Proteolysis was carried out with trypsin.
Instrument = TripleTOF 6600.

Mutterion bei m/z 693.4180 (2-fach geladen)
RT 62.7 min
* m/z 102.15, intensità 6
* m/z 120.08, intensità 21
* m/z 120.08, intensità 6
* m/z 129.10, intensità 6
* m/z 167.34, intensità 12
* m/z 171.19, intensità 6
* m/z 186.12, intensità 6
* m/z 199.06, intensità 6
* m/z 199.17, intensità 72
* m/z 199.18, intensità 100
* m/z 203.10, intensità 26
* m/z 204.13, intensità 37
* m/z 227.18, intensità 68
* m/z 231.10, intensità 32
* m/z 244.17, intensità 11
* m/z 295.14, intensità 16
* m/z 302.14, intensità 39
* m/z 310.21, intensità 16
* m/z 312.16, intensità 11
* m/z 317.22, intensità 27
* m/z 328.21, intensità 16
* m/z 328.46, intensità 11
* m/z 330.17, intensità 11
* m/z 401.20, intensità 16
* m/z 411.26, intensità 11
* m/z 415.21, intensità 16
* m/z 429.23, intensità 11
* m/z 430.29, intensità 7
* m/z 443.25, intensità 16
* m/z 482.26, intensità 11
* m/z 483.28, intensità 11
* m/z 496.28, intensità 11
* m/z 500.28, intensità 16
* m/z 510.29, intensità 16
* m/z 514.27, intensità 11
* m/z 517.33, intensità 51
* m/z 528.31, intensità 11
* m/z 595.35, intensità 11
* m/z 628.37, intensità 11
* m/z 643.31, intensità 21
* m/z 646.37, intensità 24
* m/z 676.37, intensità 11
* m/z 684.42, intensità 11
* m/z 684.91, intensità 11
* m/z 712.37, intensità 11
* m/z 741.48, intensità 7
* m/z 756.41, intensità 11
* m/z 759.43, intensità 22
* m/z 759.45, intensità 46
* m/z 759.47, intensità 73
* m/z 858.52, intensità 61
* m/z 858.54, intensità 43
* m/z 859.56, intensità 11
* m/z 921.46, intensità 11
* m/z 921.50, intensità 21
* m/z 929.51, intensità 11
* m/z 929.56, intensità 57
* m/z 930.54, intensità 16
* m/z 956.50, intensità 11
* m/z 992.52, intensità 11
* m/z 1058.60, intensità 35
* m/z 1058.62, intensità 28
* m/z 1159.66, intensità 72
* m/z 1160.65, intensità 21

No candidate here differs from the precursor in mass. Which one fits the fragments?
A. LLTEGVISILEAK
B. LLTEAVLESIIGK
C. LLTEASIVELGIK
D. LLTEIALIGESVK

Choice B, LLTEAVLESIIGK.

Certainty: 99%
Matched peaks: 199.18: a2 | 203.10: internal TE-CO | 204.13: y2 | 227.18: b2 | 231.10: internal TE | 302.14: internal TEA | 310.21: b3-H2O | 317.22: y3 | 328.21: b3 | 330.17: internal LES | 401.20: internal TEAV | 415.21: internal LTEA | 429.23: internal VLES | 430.29: y4 | 443.25: internal LESI | 510.29: b5-H2O | 517.33: y5 | 528.31: b5 | 628.37: y6-H2O | 646.37: y6 | 684.42: parent-H2O^2+ | 684.91: parent-NH3^2+ | 759.47: y7 | 858.52: y8 | 929.56: y9 | 956.50: b9 | 1058.60: y10 | 1159.66: y11